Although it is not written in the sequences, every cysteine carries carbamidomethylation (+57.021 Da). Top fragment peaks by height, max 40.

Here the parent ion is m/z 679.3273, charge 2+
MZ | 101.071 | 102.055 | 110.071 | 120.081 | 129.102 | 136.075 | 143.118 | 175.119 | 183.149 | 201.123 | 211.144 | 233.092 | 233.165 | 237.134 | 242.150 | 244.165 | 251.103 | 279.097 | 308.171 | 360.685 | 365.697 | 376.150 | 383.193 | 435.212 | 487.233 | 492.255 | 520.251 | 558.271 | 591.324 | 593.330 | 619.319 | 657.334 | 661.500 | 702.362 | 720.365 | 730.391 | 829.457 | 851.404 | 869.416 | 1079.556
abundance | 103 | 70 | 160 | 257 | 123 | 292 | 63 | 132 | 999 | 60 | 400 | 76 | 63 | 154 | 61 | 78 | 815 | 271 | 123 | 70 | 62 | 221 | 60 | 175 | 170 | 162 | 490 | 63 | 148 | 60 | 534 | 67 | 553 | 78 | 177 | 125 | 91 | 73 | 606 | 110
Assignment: DYPLPDVAHVTM
Assignment confidence: 99%
Other candidates: none
PTMs: none
Monoisotopic mass: 1356.6384 Da
Error: +1.2 ppm
Matched intensity: 52%
Bond coverage: 7 of 11
Source protein: Cytochrome c oxidase subunit 4 isoform 1, mitochondrial (Cox4i1, P19783)
Protein positions: 43-54
Organism: Mus musculus
Measured neutral mass: 1356.640 Da
Termini: one end was not made by the enzyme
Order not fixed by the main ion series: D1-Y2, P5-D6, H9-V10, T11-M12
Ion assignments: 251.103 [y2] | 487.233 [y4] | 558.271 [y5] | 657.334 [y6] | 869.416 [y8] | 435.212 [y8++] | 1079.556 [y10] | 279.097 [b2] | 376.150 [b3] | 233.092 [y2-H2O] | 851.404 [y8-H2O] | 308.171 [internal VAH] | 383.193 [internal PDVA] | 520.251 [internal PDVAH] | 593.330 [internal PLPDVA] | 619.319 [internal PDVAHV] | 110.071 [imm(H)] | 136.075 [imm(Y)]

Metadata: Sample: Mus musculus. The sample: genotype: wild type. The proteins were cleaved with trypsin. For these measurements the instrument was Q Exactive Plus and fragmentation was done by HCD.